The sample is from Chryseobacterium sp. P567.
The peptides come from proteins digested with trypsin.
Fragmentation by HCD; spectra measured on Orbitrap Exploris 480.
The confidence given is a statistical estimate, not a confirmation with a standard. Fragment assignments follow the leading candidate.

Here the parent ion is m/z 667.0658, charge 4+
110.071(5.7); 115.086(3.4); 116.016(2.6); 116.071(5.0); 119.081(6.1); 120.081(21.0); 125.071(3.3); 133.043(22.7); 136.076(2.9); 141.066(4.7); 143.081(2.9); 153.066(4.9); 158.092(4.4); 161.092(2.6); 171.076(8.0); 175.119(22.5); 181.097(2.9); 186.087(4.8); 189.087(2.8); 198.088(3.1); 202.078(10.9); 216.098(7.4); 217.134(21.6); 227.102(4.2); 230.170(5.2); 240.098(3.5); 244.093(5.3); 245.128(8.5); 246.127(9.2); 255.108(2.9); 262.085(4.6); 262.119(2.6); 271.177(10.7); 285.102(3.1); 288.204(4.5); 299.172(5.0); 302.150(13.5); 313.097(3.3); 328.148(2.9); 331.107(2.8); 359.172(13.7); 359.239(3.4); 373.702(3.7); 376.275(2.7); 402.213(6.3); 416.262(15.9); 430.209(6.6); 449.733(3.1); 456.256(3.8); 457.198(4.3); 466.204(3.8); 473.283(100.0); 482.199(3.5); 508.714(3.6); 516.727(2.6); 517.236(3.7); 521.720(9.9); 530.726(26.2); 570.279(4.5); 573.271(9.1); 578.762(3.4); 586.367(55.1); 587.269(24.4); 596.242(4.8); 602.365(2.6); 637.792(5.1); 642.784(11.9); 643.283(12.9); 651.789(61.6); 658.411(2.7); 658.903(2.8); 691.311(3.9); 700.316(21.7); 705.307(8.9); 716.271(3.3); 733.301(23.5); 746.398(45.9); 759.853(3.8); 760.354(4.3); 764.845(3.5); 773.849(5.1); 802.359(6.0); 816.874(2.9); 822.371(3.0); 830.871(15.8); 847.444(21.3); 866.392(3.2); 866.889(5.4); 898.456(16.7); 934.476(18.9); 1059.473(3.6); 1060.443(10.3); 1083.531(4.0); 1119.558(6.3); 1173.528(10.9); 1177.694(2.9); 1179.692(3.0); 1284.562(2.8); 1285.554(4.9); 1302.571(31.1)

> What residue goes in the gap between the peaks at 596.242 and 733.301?
The separation is 137.059, consistent with histidine (H) at residue mass 137.059.

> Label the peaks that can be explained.
473.283 [y5], 651.789 [b11++], 586.367 [y6], 746.398 [y7], 1302.571 [b11], 530.726 [b9++], 587.269 [b10++], 733.301 [b6], 133.043 [Imm-C(cam)], 175.119 [y1], 700.316 [b12++], 217.134 [int(PF-CO)], 847.444 [y8], 120.081 [Imm-F], 934.476 [y9], 416.262 [y4], 830.871 [b15++], 359.172 [int(PFGG)], 302.150 [int(PFG)], 643.283 [b11-H2O++ M+1], 642.784 [b11-H2O++], 1173.528 [b10], 271.177 [y2-NH3], 1060.443 [b9], 521.720 [b9-H2O++], 705.307 [a6], 245.128 [int(PF)], 171.076 [int(ST-H2O)], 216.098 [a2], 430.209 [int(PFGGA)], 1119.558 [y12], 802.359 [b14++], 110.071 [Imm-H], 866.889 [b16++ M+1], 244.093 [b2], 773.849 [b13++], 299.172 [int(LGGA)], 1285.554 [b11-NH3], 186.087 [int(GGA)], 596.242 [b5], 262.085 [int(TC[Carbamidomethyl])], 570.279 [int(PTEIE)], 288.204 [y2], 158.092 [y1-NH3], 457.198 [b8-H2O++], 227.102 [int(EP)], 1083.531 [y21-H2O++], 691.311 [b12-H2O++], 456.256 [y5-NH3], 466.204 [b8++], 373.702 [y7++], 764.845 [b13-H2O++], 482.199 [b4], 359.239 [y3], 716.271 [b6-NH3], 866.392 [b16++], 328.148 [int(PTE)], 1284.562 [b11-H2O], 189.087 [int(ST)], 262.119 [int(FGG)], 161.092 [int(ST-CO)]

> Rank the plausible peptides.
NETHNHPTEIEPFGGASTC[Carbamidomethyl]LGGAIR (confident)

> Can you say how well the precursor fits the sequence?
Taking 667.0660 as the calculated m/z, the error equals -0.4 ppm.

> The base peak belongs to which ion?
That peak, m/z 473.283, is y5: the last 5 residues (GGAIR), charge 1+.